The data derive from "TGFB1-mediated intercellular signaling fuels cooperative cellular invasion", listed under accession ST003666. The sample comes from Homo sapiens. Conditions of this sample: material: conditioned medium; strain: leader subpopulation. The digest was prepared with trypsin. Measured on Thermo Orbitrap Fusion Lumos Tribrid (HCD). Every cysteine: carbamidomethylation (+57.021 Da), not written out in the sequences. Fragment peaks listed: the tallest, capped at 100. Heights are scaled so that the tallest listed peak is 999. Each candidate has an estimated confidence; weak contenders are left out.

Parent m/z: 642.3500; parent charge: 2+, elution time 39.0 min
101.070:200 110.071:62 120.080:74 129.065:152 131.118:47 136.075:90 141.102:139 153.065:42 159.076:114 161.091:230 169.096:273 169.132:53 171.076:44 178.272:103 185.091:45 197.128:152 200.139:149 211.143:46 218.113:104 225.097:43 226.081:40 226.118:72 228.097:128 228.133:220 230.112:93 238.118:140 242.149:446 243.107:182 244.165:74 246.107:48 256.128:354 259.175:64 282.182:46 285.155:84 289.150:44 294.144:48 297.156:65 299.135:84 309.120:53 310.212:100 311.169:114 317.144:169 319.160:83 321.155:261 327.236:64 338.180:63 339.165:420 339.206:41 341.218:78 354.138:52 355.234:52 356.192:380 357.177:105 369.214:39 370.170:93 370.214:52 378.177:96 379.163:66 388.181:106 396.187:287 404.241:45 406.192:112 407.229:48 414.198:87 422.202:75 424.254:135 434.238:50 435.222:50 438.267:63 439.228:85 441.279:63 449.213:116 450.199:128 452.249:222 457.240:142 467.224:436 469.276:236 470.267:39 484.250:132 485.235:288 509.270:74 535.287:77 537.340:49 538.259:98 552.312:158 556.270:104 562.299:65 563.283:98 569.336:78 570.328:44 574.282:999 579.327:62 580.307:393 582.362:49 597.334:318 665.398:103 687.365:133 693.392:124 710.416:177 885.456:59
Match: GALQNIIPASTGAA, 0.99
Mods: none; Formula: C55H94N16O19; Calculated monoisotopic mass: 1282.6881 Da; Source protein: Glyceraldehyde-3-phosphate dehydrogenase (GAPDH, P04406); Residues: 201-214; Taxon: Homo sapiens; Cleavage: one end was not made by the enzyme; Residues the ladder does not order: G1-A2, Q4-N5, P8-A9
Matched peaks:
ion	m/z
y7	574.282
b3	242.149
b5-NH3	467.224
b6-NH3	580.307
internal-LQN	356.192
internal-PAS	256.128
b6	597.334
internal-PASTGA	485.235
internal-LQNI	469.276
y2	161.091
a2	101.070
b7	710.416
internal-ASTG	317.144
b2	129.065
internal-PAS-H2O	238.118
y8	687.365
b5	484.250
internal-STG-H2O	228.097
b7-NH3	693.392
y5	406.192
y5-H2O	388.181
internal-PAST	357.177
y7-H2O	556.270
y3	218.113
internal-TGA	230.112
internal-PASTG	414.198
y4	319.160
a6	569.336
internal-NII	341.218
internal-NIIP	438.267
b6-H2O	579.327
internal-STG	246.107
internal-IPA	282.182
internal-IPAS	369.214